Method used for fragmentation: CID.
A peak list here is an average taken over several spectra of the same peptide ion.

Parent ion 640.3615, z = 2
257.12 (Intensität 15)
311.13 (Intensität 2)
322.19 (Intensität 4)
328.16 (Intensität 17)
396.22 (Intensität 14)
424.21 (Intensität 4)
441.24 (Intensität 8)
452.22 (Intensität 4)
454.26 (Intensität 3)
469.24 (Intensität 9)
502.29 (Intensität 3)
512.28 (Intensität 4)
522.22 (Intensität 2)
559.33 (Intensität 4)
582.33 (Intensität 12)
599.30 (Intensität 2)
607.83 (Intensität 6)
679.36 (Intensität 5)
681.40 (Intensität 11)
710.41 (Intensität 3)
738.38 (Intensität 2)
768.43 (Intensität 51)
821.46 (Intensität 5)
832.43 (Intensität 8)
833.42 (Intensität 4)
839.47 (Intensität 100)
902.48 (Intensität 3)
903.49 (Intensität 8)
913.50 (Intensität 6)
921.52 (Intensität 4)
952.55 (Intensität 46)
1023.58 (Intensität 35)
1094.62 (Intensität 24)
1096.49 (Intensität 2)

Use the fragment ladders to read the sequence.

Neutral precursor mass: 1278.708 Da, from m/z 640.3615 at charge 2+.

y series, reading in from the C-terminus, initial value water plus a proton (19.018):
y2 322.19: +303.17 = a mass that would fit F + R
y3 469.24: +147.05 = F
y4 582.33: +113.09 = L/I
y5 681.40: +99.07 = V
y6 768.43: +87.03 = S
y7 839.47: +71.04 = A
y8 952.55: +113.08 = L/I
y9 1023.58: +71.03 = A
y10 1094.62: +71.04 = A
From the final y ion to the whole peptide (MH+): 185.10 = a mass that would fit A + N, or G + Q

The b ions, taken from the N-terminus, build up from a proton (1.007):
b ion 257.12: +256.11 = maybe Q + Q
b ion 328.16: +71.04 = A
b ion 441.24: +113.08 = L/I
b ion 512.28: +71.04 = A
b ion 599.30: +87.02 = S

So far the sequence reads <185.10>AALASVLF<303.17>, with masses in place of the unread parts. Each L may be isoleucine.

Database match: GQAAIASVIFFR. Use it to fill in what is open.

The gap of 185.10 is GQ, calculated 185.080.
The gap of 303.17 is FR, calculated 303.170.
The peptide's calculated mass is 1278.708 Da.

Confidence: very strong
Matched peaks:
322.19	y2
469.24	y3
582.33	y4
681.40	y5
768.43	y6
839.47	y7
952.55	y8
1023.58	y9
1094.62	y10
257.12	b3
328.16	b4
441.24	b5
512.28	b6
599.30	b7
452.22	y3-NH3
821.46	y7-H2O
311.13	b4-NH3
424.21	b5-NH3